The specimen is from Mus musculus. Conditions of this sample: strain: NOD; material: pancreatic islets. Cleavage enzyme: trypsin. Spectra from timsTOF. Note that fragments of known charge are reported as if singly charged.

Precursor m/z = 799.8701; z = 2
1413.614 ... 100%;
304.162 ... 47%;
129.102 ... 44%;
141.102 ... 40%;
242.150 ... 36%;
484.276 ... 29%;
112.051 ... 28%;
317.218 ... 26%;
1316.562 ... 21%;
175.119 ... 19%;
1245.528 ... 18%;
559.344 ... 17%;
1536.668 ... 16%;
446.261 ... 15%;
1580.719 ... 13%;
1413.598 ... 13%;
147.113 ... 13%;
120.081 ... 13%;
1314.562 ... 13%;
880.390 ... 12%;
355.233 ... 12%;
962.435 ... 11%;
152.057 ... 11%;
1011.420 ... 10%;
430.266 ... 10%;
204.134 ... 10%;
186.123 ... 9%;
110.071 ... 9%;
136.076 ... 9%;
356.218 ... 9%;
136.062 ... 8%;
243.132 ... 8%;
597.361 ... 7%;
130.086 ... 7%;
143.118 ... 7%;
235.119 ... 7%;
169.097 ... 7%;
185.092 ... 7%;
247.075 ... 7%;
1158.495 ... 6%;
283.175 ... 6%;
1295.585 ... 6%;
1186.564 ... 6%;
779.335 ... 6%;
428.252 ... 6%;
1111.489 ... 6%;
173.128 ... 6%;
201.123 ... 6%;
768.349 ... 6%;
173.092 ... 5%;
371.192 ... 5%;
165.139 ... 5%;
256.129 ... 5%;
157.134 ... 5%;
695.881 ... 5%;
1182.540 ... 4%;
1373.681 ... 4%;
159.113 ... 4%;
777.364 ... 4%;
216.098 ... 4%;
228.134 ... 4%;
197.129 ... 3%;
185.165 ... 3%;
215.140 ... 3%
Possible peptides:
  (cam)-KPASFMTSIC(cam)DER | 60%
  K(cam)PASFMTSIC(cam)DER | 30%
Positional isomers that this scan does not fully resolve.
Source protein: ATP-citrate synthase (Acly, Q91V92)
Protein positions: 826-838
Marked peaks for the first candidate:
- y1, 175.119
- y2, 304.162
- y6, 779.335
- y7, 880.390
- y8, 1011.420
- y9, 1158.495
- y10, 1245.528
- y11, 1316.562
- y12, 1413.614
- b1, 186.123
- b2, 283.175
- b11, 1295.585
- int(PAS), 256.129
- F immonium, 120.081